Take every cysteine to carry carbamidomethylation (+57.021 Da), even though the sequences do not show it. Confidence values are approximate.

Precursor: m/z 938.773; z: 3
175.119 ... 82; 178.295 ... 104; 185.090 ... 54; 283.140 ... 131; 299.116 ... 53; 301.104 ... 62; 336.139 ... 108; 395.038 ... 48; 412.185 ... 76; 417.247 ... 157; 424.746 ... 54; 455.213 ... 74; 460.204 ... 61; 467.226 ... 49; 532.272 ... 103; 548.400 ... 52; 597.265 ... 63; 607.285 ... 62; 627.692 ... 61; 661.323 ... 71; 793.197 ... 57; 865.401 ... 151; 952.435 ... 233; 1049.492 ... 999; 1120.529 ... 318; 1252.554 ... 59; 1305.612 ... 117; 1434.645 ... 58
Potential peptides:
#1 MFGFLGTSGSLPGQEGQAPSGFEDLER, good
Chemical formula: C123H184N32O42S
Calculated monoisotopic mass: 2813.2967 Da
Share of listed intensity explained: 77%
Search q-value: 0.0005
Species: Mus musculus
Precursor neutral mass: 2813.297 Da
Order not shown by the fragments: M1-G3, F4-Q14, G16-Q17, G21-F22, L25-E26
Fragment annotation: 175.12 [y1] | 417.25 [y3] | 532.27 [y4] | 661.32 [y5] | 865.40 [y7] | 952.44 [y8] | 1049.49 [y9] | 1120.53 [y10] | 1305.61 [y12] | 1434.65 [y13] | 336.14 [b3] | 185.09 [internal PS] | 283.14 [internal PGQ] | 412.19 [internal PGQE] | 597.27 [internal PGQEGQ]

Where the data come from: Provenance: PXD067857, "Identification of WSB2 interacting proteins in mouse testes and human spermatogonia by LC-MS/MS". The study's record names Homo sapiens and Mus musculus. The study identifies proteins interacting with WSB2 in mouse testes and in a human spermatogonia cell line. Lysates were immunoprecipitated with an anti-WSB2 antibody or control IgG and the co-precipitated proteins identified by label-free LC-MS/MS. Sample details: material: testis lysate; treatment: control IgG pull-down. The sample was digested using trypsin. Measurements were performed with Orbitrap Fusion Lumos as the instrument. The software merged each recognised isotope cluster into one peak at charge 1.